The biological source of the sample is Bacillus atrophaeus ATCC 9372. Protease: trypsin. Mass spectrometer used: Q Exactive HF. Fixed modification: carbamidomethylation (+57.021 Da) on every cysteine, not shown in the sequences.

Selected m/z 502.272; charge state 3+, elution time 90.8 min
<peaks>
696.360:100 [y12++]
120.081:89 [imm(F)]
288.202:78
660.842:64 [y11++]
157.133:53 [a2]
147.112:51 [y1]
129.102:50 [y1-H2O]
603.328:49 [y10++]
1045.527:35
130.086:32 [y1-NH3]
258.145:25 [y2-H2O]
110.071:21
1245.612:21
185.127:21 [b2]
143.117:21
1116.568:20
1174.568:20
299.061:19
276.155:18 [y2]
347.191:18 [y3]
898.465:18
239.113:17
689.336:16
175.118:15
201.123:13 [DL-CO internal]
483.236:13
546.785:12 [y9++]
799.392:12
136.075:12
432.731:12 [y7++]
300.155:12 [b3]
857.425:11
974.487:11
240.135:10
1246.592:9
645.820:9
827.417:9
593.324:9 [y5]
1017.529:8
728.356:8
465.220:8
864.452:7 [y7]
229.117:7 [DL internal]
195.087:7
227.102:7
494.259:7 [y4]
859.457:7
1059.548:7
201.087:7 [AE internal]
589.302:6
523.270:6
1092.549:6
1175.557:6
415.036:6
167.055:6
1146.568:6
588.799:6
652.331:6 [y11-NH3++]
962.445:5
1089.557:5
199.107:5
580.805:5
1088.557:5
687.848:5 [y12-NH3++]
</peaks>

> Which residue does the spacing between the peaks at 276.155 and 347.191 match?
The step is 71.036; alanine (A) has residue mass 71.037 and matches it.

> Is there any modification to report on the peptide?
None to report.

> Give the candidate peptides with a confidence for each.
IADLLDRDVFAEK [very high, 99%]